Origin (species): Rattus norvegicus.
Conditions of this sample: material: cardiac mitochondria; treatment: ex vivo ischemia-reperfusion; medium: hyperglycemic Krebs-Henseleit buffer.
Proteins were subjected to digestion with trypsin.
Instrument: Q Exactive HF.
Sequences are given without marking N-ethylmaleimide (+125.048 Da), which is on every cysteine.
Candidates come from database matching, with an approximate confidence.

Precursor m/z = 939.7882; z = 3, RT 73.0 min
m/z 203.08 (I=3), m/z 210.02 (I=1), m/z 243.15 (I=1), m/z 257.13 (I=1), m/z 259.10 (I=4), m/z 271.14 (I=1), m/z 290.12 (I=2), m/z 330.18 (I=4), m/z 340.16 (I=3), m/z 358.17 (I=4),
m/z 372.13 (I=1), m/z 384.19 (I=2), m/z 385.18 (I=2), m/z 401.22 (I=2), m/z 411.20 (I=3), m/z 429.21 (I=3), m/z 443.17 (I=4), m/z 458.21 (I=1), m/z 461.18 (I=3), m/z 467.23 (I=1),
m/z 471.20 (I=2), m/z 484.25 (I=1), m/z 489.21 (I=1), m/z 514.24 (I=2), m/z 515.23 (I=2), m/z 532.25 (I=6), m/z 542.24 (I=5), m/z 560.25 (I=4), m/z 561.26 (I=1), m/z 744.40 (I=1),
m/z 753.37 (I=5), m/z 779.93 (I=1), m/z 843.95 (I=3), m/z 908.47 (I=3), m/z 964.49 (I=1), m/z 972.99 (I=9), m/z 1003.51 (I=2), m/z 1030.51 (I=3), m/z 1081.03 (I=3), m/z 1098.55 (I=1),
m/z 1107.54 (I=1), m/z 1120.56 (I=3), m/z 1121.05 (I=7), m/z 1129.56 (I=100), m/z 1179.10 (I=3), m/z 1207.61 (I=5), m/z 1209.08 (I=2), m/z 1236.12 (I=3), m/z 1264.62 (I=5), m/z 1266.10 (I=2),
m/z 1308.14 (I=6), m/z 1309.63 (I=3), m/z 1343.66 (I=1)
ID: MASGGGVPTDEEQATGLEREIMIAAQR
Confidence: very strong
Could also be: none
Chemical formula: C115H193N35O43S2
Calculated monoisotopic mass: 2816.3433 Da
Precursor mass error: -0.2 ppm
Intensity explained: 79%
Bond coverage: 14 of 26
Protein: Cytochrome c oxidase subunit 5B, mitochondrial (Cox5b, P12075)
Measured neutral mass: 2816.343 Da
Peptide ends: one end was not made by the enzyme
Peak identities: y13^2 at 744.40; y14^2 at 779.93; y15^2 at 843.95; y16^2 at 908.47; y17^2 at 972.99; y18^2 at 1030.51; y19^2 at 1081.03; y20^2 at 1129.56; y21^2 at 1179.10; y22^2 at 1207.61; y23^2 at 1236.12; y24^2 at 1264.62; y25^2 at 1308.14; y26^2 at 1343.66; b2 at 203.08; b3 at 290.12; b6 at 461.18; b7 at 560.25; y17-NH3^2 at 964.49; y20-H2O^2 at 1120.56; y20-NH3^2 at 1121.05; b6-H2O at 443.17; b7-H2O at 542.24; a7 at 532.25; int(SGGG) at 259.10; int(AAQ) at 271.14; int(QATG) at 358.17